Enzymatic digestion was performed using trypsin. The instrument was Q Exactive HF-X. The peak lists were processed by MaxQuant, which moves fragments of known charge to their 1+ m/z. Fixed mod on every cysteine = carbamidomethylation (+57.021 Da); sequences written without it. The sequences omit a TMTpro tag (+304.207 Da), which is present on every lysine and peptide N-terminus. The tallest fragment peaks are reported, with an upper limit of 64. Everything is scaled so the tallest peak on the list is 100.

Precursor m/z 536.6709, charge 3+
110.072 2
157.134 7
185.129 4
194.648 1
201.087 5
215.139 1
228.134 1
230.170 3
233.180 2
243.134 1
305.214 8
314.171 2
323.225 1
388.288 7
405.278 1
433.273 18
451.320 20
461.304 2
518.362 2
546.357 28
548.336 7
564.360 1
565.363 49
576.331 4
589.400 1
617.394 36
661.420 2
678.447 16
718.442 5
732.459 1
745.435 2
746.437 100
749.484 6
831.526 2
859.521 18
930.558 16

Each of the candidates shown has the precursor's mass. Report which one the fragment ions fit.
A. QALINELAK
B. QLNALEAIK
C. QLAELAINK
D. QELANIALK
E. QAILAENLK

(C)
b and y ions matched in the spectrum: 3 for A, 3 for B, 10 for C, 3 for D and 5 for E.

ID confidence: very strong, 99%
Interpreted peaks:
157.134: int. LA-CO
185.129: int. LA
201.087: int. AE
215.139: int. EL-CO
228.134: int. IN
243.134: int. EL
305.214: cleaved tag
314.171: int. LAE
405.278: a1
433.273: b1
451.320: y1
518.362: a2
546.357: b2
548.336: y2-NH3
565.363: y2
589.400: a3
617.394: b3
661.420: y3-NH3
678.447: y3
718.442: a4
732.459: y4-NH3
746.437: b4
749.484: y4
831.526: a5
859.521: b5
930.558: b6